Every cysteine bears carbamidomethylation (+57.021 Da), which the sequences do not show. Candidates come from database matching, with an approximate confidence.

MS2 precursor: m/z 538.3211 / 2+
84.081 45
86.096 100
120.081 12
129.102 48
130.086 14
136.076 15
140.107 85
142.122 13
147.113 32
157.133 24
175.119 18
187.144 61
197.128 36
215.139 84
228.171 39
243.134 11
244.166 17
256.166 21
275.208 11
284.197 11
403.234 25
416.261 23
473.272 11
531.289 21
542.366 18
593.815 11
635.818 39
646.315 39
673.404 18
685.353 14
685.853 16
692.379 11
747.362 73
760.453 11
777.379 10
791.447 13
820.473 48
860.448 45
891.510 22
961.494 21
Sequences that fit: {"K[Propionyl]AFMGPLKK": 0.90}
PTMs: propionylation on K1 | Chemical formula: C51H86N12O11S | Monoisotopic mass: 1074.6260 Da | Bonds covered: 6 of 8 | Observed mass: 1074.628 Da | Stretches of unproven order: G5-L7
Identified fragments:
L/I immonium 86.096
y7 820.473
y1-H2O 129.102
K-NH3 immonium 84.081
a2 228.171
y1 147.113
b3 403.234
a1 157.133
y8 891.510
b2 256.166
y6 673.404
y5 542.366
y1-NH3 130.086
F immonium 120.081
y2 275.208

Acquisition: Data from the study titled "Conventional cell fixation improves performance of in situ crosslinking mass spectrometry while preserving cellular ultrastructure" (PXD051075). Organisms in this study: Escherichia coli and Homo sapiens. The sample: strain: A549; material: cells; treatment: 4% formaldehyde fixation; dose: 1 mM labeling reagent; time: 30 min labeling; medium: Ham's F-12K with 10% FBS. The proteins were cleaved with trypsin. Instrument: Orbitrap Eclipse (fragmentation by HCD).